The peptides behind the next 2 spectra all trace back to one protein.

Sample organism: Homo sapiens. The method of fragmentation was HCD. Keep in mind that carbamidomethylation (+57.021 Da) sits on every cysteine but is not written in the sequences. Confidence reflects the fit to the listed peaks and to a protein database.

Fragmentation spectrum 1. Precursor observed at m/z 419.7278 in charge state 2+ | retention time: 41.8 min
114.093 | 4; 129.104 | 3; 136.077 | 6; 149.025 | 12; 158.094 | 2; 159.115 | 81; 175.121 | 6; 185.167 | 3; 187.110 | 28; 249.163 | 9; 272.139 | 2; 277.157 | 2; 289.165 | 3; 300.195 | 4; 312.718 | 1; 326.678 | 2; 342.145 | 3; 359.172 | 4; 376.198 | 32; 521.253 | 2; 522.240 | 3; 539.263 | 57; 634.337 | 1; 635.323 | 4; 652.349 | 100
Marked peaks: [(175.121, "y1"), (289.165, "y2"), (376.198, "y3"), (539.263, "y4"), (652.349, "y5"), (326.678, "y5^2"), (187.110, "b2"), (300.195, "b3"), (158.094, "y1-NH3"), (272.139, "y2-NH3"), (359.172, "y3-NH3"), (521.253, "y4-H2O"), (522.240, "y4-NH3"), (634.337, "y5-H2O"), (635.323, "y5-NH3"), (159.115, "a2"), (249.163, "internal LY-CO"), (277.157, "internal LY"), (136.077, "imm. Y")]
Sequence: SVLYSNR [99%]

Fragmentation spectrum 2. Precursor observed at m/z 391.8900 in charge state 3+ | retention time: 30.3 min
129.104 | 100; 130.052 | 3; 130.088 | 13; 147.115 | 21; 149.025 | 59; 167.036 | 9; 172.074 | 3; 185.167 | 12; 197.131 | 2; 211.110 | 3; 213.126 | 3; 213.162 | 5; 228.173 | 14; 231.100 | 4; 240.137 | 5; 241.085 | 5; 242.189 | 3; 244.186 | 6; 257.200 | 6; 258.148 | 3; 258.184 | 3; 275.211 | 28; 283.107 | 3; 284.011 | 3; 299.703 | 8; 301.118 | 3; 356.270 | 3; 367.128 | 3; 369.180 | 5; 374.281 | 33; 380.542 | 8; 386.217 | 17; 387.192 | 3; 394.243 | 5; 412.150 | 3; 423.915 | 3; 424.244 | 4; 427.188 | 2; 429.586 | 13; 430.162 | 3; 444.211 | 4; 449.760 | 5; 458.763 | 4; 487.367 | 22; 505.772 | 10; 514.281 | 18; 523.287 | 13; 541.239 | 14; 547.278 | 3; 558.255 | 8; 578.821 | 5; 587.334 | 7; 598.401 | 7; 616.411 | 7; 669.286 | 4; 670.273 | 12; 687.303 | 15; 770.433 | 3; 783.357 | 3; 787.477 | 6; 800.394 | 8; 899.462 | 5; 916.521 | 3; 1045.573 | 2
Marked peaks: [(147.115, "y1"), (275.211, "y2"), (374.281, "y3"), (487.367, "y4"), (244.186, "y4^2"), (616.411, "y5"), (787.477, "y7"), (394.243, "y7^2"), (916.521, "y8"), (458.763, "y8^2"), (1045.573, "y9"), (523.287, "y9^2"), (258.148, "b2"), (387.192, "b3"), (444.211, "b4"), (558.255, "b5"), (687.303, "b6"), (800.394, "b7"), (899.462, "b8"), (514.281, "b9^2"), (129.104, "y1-H2O"), (130.088, "y1-NH3"), (257.200, "y2-H2O"), (258.184, "y2-NH3"), (356.270, "y3-H2O"), (598.401, "y5-H2O"), (299.703, "y5-H2O^2"), (449.760, "y8-H2O^2"), (240.137, "b2-H2O"), (369.180, "b3-H2O"), (427.188, "b4-NH3"), (669.286, "b6-H2O"), (670.273, "b6-NH3"), (783.357, "b7-NH3"), (505.772, "b9-NH3^2"), (386.217, "parent-NH3^3"), (587.334, "parent^2"), (172.074, "internal GN"), (185.167, "internal LV-CO"), (213.162, "internal LV"), (228.173, "internal VK"), (283.107, "internal EGN-H2O"), (301.118, "internal EGN"), (430.162, "internal EEGN")]
Sequence: KEEGNELVKK [99%]

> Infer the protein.
Mitochondrial import receptor subunit TOM34 (TOMM34, Q15785).

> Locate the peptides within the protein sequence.
SVLYSNR (51-57), KEEGNELVKK (197-206).

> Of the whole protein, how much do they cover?
17 of 309 residues (6%).